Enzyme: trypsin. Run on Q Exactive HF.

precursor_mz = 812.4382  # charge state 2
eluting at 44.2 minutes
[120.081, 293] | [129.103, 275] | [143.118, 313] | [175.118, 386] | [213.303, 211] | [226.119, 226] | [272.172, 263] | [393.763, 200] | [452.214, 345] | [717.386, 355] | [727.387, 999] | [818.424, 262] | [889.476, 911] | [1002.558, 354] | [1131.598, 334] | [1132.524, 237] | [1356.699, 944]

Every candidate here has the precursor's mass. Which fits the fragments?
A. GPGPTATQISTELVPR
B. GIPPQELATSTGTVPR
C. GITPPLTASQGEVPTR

Option: B; peptide: GIPPQELATSTGTVPR. Matching b and y ions: 2 for A, 9 for B and 2 for C.

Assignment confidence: 99%
Explained peaks:
- a2, 143.118
- y1, 175.118
- PQ internal, 226.119
- y2, 272.172
- PPQE internal, 452.214
- y7, 717.386
- y14++, 727.387
- y8, 818.424
- y9, 889.476
- y10, 1002.558
- y11, 1131.598
- y13, 1356.699